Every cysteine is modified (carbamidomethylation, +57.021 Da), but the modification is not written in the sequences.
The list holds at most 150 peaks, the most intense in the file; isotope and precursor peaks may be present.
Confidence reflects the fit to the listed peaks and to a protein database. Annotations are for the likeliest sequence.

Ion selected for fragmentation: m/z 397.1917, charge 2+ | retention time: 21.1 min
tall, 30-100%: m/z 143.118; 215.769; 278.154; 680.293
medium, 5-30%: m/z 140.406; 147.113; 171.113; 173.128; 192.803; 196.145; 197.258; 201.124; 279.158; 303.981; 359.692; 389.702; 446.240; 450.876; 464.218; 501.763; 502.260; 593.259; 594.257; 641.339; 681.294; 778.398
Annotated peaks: 147.11 [y1] | 278.15 [y2] | 464.22 [y4] | 593.26 [y5] | 680.29 [y6] | 201.12 [b2] | 173.13 [a2] | 279.16 [y2 M+1] | 594.26 [y5 M+1] | 681.29 [y6 M+1]
Best hit: LSEEGMK (prob. 0.50); ISEEGMK (prob. 0.50)
Neutral mass: 792.369 Da

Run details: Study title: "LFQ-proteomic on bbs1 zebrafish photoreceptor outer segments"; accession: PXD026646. Taxon: Danio rerio. The sample: material: photoreceptor outer segments (retina); genotype: bbs1 knockout; time: adult, 5 months; extract: sucrose gradient enriched outer segments. Digestion: trypsin. Spectra from Q Exactive HF, fragmentation method HCD.